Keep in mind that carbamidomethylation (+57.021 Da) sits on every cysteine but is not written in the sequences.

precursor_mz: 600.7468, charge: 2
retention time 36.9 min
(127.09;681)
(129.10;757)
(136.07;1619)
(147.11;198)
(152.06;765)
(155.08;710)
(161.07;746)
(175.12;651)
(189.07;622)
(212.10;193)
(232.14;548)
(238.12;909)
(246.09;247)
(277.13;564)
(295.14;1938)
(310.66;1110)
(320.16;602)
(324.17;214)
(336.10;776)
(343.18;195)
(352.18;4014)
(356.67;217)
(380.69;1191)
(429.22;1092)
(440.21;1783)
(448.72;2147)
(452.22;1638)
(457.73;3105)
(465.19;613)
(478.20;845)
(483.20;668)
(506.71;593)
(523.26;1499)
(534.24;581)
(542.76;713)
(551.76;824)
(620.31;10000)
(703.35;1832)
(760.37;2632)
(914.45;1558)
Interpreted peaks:
175.12 y1
232.14 y2
452.22 y4
523.26 y5
620.31 y6
310.66 y6^2+
478.20 y9^2+
506.71 y10^2+
189.07 b2
246.09 b3
703.35 y7-98
352.18 y7-98^2+
760.37 y8-98
380.69 y8-98^2+
429.22 y9-98^2+
914.45 y10-98
457.73 y10-98^2+
483.20 b6-98
161.07 a2
551.76 prec-98^2+
127.09 internal GP-28
155.08 internal GP
212.10 internal GPG
336.10 internal PGT[+79.9663]
Match: GMGPGT[+79.9663]PAGYGR (prob. 99%)
Mods: phosphorylation on T6 | Bond coverage: 7 of 11 | From protein: Splicing factor, proline- and glutamine-rich (SFPQ, P23246) | Residues: 682-693 | Species: Homo sapiens | Neutral mass: 1199.479 Da

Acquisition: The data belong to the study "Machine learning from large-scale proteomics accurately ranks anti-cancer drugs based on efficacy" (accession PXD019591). The material is from Homo sapiens. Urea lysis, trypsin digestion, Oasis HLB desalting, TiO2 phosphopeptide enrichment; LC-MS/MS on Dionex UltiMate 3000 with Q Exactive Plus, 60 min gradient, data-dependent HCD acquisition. Cleaved with trypsin. The mass spectrometer used for acquisition was Q Exactive Plus.